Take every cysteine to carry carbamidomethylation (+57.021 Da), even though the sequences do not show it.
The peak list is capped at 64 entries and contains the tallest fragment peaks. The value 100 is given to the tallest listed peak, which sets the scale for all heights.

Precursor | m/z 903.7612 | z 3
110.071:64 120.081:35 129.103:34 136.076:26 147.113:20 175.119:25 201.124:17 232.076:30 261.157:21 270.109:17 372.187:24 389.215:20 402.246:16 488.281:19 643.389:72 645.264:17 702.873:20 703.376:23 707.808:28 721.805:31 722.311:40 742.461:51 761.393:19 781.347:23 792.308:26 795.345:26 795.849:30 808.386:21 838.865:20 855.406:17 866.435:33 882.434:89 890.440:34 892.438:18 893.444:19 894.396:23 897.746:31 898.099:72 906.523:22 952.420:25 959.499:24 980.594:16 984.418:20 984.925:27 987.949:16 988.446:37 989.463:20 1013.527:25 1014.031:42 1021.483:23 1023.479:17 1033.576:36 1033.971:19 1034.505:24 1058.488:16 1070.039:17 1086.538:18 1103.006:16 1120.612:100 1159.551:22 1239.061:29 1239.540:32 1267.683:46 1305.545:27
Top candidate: SSAFDHM[Oxidation]LPTSDHFSQYVGALGIGR (confidence 90%)
Mods: oxidation on M7
Monoisotopic mass: 2708.2653 Da
Error: -1.3 ppm
Intensity explained: 48%
Peak labels:
110.071 64 imm H
120.081 35 imm F
129.103 34 none
136.076 26 imm Y
147.113 20 none
175.119 25 y1
201.124 17 none
232.076 30 none
261.157 21 none
270.109 17 none
372.187 24 none
389.215 20 none
402.246 16 y4
488.281 19 none
643.389 72 y7
645.264 17 b6
702.873 20 y13^2
703.376 23 y13^2 M+1
707.808 28 none
721.805 31 b13^2
722.311 40 b13^2 M+1
742.461 51 y8
761.393 19 none
781.347 23 none
792.308 26 b7
795.345 26 b14^2
795.849 30 b14^2 M+1
808.386 21 none
838.865 20 b15^2
855.406 17 none
866.435 33 none
882.434 89 p-CH4SO^3
890.440 34 none
892.438 18 none
893.444 19 none
894.396 23 none
897.746 31 none
898.099 72 none
906.523 22 none
952.420 25 none
959.499 24 y18^2
980.594 16 none
984.418 20 b17^2
984.925 27 b17^2 M+1
987.949 16 none
988.446 37 none
989.463 20 none
1013.527 25 none
1014.031 42 none
1021.483 23 none
1023.479 17 none
1033.576 36 y10
1033.971 19 none
1034.505 24 none
1058.488 16 none
1070.039 17 none
1086.538 18 none
1103.006 16 none
1120.612 100 y11
1159.551 22 none
1239.061 29 none
1239.540 32 none
1267.683 46 y12
1305.545 27 b12
Likely interfering peptide: ACEPVIQVHCHDVADNQIDTGDLMECLVQNK (4+, m/z 902.91): y1 147.113, b2 232.076, y2 261.157, y3 389.215, y4 488.281, y7 890.440, y8 1021.483, b9 1034.505

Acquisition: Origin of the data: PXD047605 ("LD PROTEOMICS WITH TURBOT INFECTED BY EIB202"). Sample origin: Scophthalmus maximus. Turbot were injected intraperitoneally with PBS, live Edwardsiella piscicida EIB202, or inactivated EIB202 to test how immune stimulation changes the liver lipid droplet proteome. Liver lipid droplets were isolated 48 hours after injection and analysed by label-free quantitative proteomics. Experimental condition: material: liver lipid droplets; time: 48 hours post-injection; treatment: PBS injection (control). The peptides result from digestion with trypsin. Data were collected with HCD fragmentation on Q Exactive HF.